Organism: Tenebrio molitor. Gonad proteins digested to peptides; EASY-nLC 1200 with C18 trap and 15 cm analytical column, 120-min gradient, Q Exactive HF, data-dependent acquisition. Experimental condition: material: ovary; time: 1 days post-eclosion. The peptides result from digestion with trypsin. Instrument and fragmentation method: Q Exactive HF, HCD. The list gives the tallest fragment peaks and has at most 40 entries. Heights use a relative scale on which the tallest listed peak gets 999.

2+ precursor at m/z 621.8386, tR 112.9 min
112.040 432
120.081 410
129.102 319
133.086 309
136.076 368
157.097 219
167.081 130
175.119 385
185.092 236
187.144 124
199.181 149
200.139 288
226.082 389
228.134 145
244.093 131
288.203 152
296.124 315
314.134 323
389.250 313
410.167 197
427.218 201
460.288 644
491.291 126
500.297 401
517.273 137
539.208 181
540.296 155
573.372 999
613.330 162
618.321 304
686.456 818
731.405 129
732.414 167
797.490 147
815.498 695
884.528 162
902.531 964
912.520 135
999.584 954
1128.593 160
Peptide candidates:
- (ac)-SNPSEILATLR (confidence 0.99)
PTMs: acetylation on the N-terminus; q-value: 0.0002; Protein match: Aldehyde dehydrogenase (GEV33_008503, A0A8J6HGH9); Location: 2-12; Protein's organism: Tenebrio molitor; Order not fixed by the main ion series: S1-N2
What each peak is: 157.097 (internal PS-28), 167.081 (internal PS-18), 175.119 (y1), 185.092 (internal PS), 226.082 (b2-18), 244.093 (b2), 288.203 (y2), 296.124 (internal PSE-18), 314.134 (internal PSE), 389.250 (y3), 410.167 (b4-18), 427.218 (internal PSEI), 460.288 (y4), 491.291 (y9-18^2), 500.297 (y9^2), 539.208 (b5-18), 573.372 (y5), 613.330 (prec-17^2), 686.456 (y6), 797.490 (y7-18), 815.498 (y7), 884.528 (y8-18), 902.531 (y8), 999.584 (y9)